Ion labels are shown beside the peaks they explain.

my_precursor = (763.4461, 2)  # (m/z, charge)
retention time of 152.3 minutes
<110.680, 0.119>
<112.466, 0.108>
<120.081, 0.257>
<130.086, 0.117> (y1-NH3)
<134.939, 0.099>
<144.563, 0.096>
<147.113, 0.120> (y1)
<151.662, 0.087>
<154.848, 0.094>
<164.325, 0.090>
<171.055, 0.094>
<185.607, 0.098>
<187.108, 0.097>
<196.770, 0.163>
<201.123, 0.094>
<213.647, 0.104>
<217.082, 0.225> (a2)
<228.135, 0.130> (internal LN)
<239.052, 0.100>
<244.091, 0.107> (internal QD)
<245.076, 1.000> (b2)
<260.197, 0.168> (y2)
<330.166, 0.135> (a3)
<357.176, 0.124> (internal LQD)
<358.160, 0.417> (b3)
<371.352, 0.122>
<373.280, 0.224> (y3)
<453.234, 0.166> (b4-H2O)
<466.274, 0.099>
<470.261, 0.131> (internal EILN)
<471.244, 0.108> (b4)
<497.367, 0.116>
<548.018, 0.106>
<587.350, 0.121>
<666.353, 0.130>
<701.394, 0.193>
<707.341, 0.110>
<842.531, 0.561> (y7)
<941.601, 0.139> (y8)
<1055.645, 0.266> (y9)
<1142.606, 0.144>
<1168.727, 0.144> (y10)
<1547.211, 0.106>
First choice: DEILNVLQDILLK 0.99
Mass error: +0.9 ppm
Bonds covered: 8 of 12
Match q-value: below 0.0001
From protein: E3 ubiquitin-protein ligase listerin (ltn1, A0A8C4H2C9)
Residues: 189-201
Taxon: Dicentrarchus labrax
Neutral mass: 1524.878 Da

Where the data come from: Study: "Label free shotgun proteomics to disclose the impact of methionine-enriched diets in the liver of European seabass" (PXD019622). The sample originates from Dicentrarchus labrax. Recorded for this sample: material: liver; time: 85 days of feeding. Enzymatic digestion was performed using trypsin. The instrument was Q Exactive.